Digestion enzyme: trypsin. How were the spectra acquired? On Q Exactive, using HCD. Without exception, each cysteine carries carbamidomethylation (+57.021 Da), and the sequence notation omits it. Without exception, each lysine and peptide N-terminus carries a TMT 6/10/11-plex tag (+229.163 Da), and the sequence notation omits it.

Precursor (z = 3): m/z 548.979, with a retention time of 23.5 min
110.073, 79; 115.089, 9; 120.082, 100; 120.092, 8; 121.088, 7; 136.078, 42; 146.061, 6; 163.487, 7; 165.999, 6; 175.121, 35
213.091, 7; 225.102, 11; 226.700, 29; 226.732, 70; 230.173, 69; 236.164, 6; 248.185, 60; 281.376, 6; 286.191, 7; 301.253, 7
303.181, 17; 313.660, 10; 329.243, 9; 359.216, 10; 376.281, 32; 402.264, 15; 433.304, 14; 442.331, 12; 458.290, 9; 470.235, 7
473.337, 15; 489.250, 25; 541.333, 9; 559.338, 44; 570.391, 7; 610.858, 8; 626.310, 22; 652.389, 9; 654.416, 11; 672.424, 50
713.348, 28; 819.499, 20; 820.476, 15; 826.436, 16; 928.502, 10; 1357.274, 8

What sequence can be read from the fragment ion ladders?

In neutral form, the 3+ precursor at m/z 548.979 has a mass of 1643.915 Da.

Series: y; read from: C-terminus; start: water plus a proton (19.018):
y1 175.121: +156.103 = R
y2 303.181: +128.060 = Q
y? 489.250: +186.069 = a mass that would fit W, or A + D, or E + G
y? 626.310: +137.060 = H
y? 713.348: +87.038 = S
y? 826.436: +113.088 = L/I
Remaining mass between the last y ion and MH+: 818.49 = a gap that this step does not resolve

Reading the b ions from the N-terminus, with a proton (1.007) as the start:
b1 359.216: +358.209 = E with the terminal +229.16
b2 458.290: +99.074 = V
b3 559.338: +101.048 = T
b4 672.424: +113.086 = L/I
b5 819.499: +147.075 = F

Sequence with mass gaps: EVTLFLSH{186.069}QR. Mass does not tell L from I, so L stands for either.

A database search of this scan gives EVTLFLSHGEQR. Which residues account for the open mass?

The gap of 186.069 is GE, calculated 186.064.
The peptide's calculated mass is 1643.883 Da.

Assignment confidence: 0.99
Peaks accounted for:
- immonium H, 110.073
- immonium F, 120.082
- immonium F iso1, 121.088
- y1, 175.121
- int(SH), 225.102
- cleaved tag, 230.173
- y2, 303.181
- y5^2, 313.660
- b1, 359.216
- b2, 458.290
- y4, 489.250
- b3-H2O, 541.333
- b3, 559.338
- y5, 626.310
- b4-H2O, 654.416
- b4, 672.424
- y6, 713.348
- b5, 819.499
- y7, 826.436